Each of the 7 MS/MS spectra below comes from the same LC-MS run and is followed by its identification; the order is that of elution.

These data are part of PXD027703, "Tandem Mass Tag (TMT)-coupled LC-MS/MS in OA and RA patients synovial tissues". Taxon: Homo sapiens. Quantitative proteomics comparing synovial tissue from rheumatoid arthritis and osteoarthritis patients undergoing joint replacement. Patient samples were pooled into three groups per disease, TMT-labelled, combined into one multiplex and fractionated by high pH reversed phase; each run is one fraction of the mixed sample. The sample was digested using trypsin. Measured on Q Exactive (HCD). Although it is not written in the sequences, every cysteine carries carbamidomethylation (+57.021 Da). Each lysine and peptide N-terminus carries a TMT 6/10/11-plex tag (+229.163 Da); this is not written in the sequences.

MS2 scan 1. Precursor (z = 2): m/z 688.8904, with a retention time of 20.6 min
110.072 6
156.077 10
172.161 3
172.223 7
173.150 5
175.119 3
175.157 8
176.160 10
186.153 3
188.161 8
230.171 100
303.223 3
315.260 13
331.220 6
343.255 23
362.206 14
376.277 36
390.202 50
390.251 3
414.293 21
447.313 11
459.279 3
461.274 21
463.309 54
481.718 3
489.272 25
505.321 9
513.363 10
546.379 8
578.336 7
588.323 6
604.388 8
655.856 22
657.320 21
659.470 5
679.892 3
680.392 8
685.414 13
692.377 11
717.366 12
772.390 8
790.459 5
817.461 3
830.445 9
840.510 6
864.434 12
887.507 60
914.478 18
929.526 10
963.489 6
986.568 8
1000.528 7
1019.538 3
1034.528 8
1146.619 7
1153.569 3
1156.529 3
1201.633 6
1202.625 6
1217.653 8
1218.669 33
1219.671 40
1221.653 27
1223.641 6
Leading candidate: LAVGDNN[+0.9840]SK [99%]
Fragment matches: 230.171 = tag ion, 315.260 = a1, 343.255 = b1, 376.277 = y1, 414.293 = b2, 463.309 = y2, 513.363 = b3, 578.336 = y3, 679.892 = prec-18^2, 680.392 = prec-17^2, 685.414 = b5, 692.377 = y4, 864.434 = y6, 914.478 = b7, 963.489 = y7, 1034.528 = y8

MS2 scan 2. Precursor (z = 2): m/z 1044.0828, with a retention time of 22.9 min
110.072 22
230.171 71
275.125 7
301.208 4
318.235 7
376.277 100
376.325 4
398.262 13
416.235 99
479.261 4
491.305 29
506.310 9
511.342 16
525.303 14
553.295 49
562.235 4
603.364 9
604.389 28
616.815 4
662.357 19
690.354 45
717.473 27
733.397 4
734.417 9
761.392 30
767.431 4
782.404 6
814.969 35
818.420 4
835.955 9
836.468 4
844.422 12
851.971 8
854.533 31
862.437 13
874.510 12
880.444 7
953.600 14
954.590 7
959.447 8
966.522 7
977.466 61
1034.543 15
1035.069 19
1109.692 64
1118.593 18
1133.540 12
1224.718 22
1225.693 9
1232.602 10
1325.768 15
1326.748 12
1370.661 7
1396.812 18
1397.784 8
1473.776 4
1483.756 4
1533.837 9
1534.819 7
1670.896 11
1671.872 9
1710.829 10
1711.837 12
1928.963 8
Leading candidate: ADHHATN[+0.9840]GVVHLIDK picked at isotope +1 [90%]
Fragment matches: 110.072 = H immonium, 230.171 = tag ion, 275.125 = HH internal, 301.208 = b1, 376.277 = y1, 416.235 = b2, 479.261 = HLID internal, 491.305 = y2, 525.303 = a3, 553.295 = b3, 604.389 = y3, 616.815 = b10^2, 662.357 = a4, 690.354 = b4, 717.473 = y4, 733.397 = a5, 761.392 = b5, 767.431 = y12^2, 844.422 = b6-18, 854.533 = y5, 862.437 = b6, 953.600 = y6, 959.447 = b7-18, 977.466 = b7, 1035.069 = prec-17^2, 1109.692 = y8, 1224.718 = y9, 1325.768 = y10, 1396.812 = y11

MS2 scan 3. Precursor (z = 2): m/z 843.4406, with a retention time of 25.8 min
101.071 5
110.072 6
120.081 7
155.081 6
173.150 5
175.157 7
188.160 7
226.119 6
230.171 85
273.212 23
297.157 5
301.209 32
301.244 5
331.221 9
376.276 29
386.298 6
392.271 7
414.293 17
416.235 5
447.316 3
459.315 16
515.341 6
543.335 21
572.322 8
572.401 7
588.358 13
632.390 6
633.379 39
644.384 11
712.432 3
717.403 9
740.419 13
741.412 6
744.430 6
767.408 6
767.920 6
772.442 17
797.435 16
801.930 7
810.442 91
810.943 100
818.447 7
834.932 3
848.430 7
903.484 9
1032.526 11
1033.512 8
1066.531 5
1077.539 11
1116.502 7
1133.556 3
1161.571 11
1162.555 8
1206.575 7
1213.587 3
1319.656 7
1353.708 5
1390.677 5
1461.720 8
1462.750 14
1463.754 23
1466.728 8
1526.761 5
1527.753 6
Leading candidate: ALETQMEEM[+15.9949]K picked at isotope +2 [99%]
Fragment matches: 101.071 = Q immonium, 230.171 = tag ion, 273.212 = a1, 301.209 = b1, 376.276 = y1, 386.298 = a2, 414.293 = b2, 459.315 = y2-64, 515.341 = a3, 543.335 = b3, 588.358 = y3-64, 644.384 = b4, 717.403 = y4-64, 772.442 = b5, 810.442 = prec-64^2, 810.943 = prec-64^2 isotope, 903.484 = b6, 1032.526 = b7, 1161.571 = b8

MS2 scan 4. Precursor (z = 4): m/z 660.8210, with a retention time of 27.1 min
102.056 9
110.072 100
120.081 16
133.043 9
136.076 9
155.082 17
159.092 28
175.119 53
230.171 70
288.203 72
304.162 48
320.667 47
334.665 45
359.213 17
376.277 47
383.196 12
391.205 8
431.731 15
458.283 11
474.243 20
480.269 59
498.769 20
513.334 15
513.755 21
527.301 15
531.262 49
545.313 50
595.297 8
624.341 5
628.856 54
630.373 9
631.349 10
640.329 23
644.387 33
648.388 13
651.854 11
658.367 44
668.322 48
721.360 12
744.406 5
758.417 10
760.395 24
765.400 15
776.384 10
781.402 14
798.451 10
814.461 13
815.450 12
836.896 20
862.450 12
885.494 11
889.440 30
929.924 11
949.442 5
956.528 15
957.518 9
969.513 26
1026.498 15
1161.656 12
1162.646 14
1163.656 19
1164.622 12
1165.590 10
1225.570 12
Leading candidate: EDGHLWCATTQDYGKDER picked at isotope +1 [99%]
Fragment matches: 102.056 = E immonium, 110.072 = H immonium, 133.043 = C(cam) immonium, 136.076 = Y immonium, 159.092 = W immonium, 175.119 = y1, 230.171 = tag ion, 304.162 = y2, 334.665 = b4^2, 359.213 = b1, 391.205 = b5^2, 474.243 = b2, 498.769 = y6^2, 531.262 = b3, 640.329 = a4, 668.322 = b4, 721.360 = y10^2, 781.402 = b5, 815.450 = y5-18, 836.896 = y12^2, 929.924 = y13^2

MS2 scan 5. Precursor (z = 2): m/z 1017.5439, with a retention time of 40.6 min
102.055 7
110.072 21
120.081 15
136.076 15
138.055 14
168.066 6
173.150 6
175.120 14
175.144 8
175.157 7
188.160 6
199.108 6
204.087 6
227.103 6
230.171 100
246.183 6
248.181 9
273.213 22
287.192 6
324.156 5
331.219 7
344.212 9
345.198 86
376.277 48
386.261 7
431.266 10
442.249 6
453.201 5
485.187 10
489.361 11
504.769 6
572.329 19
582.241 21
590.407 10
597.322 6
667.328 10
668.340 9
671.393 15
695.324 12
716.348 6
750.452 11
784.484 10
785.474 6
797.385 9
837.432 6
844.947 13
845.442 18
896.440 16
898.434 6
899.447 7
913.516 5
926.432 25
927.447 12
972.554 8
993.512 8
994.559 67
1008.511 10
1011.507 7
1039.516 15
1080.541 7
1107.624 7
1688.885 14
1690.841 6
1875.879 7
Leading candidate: DPPEEEIPFCTLK picked at isotope +1 [99%]
Fragment matches: 102.055 = E immonium, 120.081 = F immonium, 230.171 = tag ion, 324.156 = PPE internal, 345.198 = b1, 376.277 = y1, 442.249 = b2, 453.201 = PPEE internal, 485.187 = PEEE internal, 489.361 = y2, 582.241 = PPEEE internal, 590.407 = y3, 668.340 = b4, 695.324 = PPEEEI internal, 750.452 = y4, 797.385 = b5, 844.947 = y12^2, 845.442 = y12^2 isotope, 898.434 = a6, 926.432 = b6, 994.559 = y6, 1008.511 = prec-17^2, 1039.516 = b7, 1688.885 = y12

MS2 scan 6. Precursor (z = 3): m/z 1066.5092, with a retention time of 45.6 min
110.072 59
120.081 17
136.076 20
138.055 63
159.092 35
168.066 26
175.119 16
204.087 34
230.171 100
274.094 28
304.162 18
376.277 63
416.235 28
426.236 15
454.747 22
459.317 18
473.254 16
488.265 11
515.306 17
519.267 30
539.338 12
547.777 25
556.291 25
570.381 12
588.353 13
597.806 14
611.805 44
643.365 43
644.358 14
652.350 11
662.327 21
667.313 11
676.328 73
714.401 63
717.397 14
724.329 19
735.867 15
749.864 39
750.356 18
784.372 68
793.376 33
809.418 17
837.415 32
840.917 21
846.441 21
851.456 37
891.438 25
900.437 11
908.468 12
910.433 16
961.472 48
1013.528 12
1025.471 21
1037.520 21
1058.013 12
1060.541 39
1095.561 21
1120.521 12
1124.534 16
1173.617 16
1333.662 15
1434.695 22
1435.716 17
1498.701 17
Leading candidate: ADVQAHGEGQEFSITCLVDEEEM[+15.9949]K picked at isotope +1 [99%]
Fragment matches: 110.072 = H immonium, 120.081 = F immonium, 230.171 = tag ion, 376.277 = y1, 416.235 = b2, 426.236 = b6^2, 454.747 = b7^2, 459.317 = y2-64, 515.306 = b3, 519.267 = b8^2, 547.777 = b9^2, 588.353 = y3-64, 611.805 = b10^2, 643.365 = b4, 652.350 = y3, 667.313 = b11-18^2, 676.328 = b11^2, 714.401 = b5, 717.397 = y4-64, 749.864 = b12^2, 784.372 = b13-18^2, 793.376 = b13^2, 840.917 = b14-18^2, 846.441 = y5-64, 851.456 = b6, 900.437 = b15^2, 908.468 = b7, 910.433 = y5, 961.472 = y6-64, 1025.471 = y6, 1037.520 = b8, 1060.541 = y7-64, 1124.534 = y7, 1173.617 = y8-64, 1333.662 = y9-64, 1434.695 = y10-64, 1498.701 = b12

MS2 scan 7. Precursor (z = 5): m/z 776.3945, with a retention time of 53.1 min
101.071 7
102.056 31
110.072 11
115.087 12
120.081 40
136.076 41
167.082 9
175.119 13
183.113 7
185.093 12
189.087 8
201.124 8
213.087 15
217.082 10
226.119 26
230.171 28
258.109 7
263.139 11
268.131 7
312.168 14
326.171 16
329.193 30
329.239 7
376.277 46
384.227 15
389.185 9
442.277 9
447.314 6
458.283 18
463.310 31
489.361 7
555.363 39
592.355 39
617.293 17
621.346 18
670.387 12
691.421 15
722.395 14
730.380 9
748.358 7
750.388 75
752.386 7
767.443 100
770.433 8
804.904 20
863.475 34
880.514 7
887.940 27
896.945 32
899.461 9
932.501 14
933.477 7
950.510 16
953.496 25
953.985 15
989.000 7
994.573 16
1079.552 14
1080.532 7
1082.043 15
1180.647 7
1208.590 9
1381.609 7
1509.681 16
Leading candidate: VEYELSEEGDEPQYLDLPSTATSVNIPDLLPGR picked at isotope +2 [98%]
Fragment matches: 101.071 = Q immonium, 102.056 = E immonium, 136.076 = Y immonium, 167.082 = PS-18 internal, 175.119 = y1, 183.113 = LS-18 internal, 185.093 = PS internal, 189.087 = ST internal, 201.124 = LS internal, 213.087 = PD internal, 217.082 = SE internal, 226.119 = PQ internal, 230.171 = tag ion, 312.168 = y3-17, 326.171 = DLP internal, 329.193 = y3, 329.239 = b1, 384.227 = y7^2, 389.185 = PQY internal, 442.277 = y4, 458.283 = b2, 555.363 = y5, 617.293 = PQYLD internal, 621.346 = b3, 670.387 = y6, 722.395 = a4, 730.380 = PQYLDL internal, 750.388 = b4, 767.443 = y7, 863.475 = b5, 932.501 = b6-18, 950.510 = b6, 994.573 = y9, 1079.552 = b7, 1208.590 = b8, 1509.681 = b11